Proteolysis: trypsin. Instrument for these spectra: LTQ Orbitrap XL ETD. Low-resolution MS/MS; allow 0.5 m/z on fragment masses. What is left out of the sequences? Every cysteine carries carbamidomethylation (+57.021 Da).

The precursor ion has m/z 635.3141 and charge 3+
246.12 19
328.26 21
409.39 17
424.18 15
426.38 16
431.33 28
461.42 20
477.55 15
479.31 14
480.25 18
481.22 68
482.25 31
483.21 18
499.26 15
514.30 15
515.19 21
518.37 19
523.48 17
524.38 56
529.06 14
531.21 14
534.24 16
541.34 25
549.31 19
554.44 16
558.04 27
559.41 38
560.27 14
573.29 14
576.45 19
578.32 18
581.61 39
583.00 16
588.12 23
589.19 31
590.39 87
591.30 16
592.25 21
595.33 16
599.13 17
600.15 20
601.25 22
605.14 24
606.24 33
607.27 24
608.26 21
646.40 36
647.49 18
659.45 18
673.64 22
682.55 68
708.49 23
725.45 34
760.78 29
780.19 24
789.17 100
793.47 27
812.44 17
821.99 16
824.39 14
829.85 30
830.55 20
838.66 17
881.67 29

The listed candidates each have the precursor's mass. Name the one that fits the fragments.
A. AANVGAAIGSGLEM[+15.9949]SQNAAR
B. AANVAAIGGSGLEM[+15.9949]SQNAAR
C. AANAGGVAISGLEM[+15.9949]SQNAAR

Answer: C
Matches among the b and y ions: 12 for A, 13 for B and 17 for C.

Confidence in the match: 99%
Annotation:
mz,ion
328.26,b4
431.33,y4
541.34,b7
559.41,y5
560.27,y5 iso1
590.39,y11^2+
595.33,b8-NH3
646.40,y6
647.49,y6 iso1
673.64,b15^2+ or y13-H2O^2+
682.55,y13^2+
725.45,b9
789.17,y16^2+
793.47,y7
812.44,b10
824.39,y17^2+
829.85,b18^2+
881.67,y18^2+